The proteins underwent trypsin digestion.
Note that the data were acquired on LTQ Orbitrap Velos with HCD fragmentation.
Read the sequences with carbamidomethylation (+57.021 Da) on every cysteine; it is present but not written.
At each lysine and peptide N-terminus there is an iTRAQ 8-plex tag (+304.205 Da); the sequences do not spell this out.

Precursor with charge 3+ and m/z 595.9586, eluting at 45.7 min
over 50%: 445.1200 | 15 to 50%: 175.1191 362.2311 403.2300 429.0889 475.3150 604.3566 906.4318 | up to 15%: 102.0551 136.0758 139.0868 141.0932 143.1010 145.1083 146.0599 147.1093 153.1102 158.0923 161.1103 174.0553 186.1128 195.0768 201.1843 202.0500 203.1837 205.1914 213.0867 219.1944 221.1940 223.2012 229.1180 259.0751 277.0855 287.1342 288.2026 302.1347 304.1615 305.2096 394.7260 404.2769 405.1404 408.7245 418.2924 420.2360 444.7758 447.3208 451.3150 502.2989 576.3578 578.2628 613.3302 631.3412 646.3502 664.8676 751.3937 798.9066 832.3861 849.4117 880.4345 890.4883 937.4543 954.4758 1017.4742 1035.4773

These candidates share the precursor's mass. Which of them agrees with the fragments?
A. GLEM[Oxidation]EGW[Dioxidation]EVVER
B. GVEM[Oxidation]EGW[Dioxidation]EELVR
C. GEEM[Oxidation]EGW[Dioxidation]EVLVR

Select A (GLEM[Oxidation]EGW[Dioxidation]EVVER). Matched b and y fragment ions: 14 for A, 2 for B and 3 for C.

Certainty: very likely, 90%
Identified fragments: 604.3566 b3; 362.2311 b1; 175.1191 y1; 475.3150 b2; 906.4318 y7; 403.2300 y3; 502.2989 y4; 631.3412 y5; 447.3208 a2; 102.0551 imm. E; 304.1615 y2; 305.2096 whole tag; 1035.4773 y8; 849.4117 y6; 832.3861 y6-17; 751.3937 b4; 880.4345 b5; 613.3302 y5-18; 158.0923 y1-17; 576.3578 a3; 1017.4742 y8-18; 287.1342 y2-17; 937.4543 b6; 405.1404 EGW[Dioxidation] internal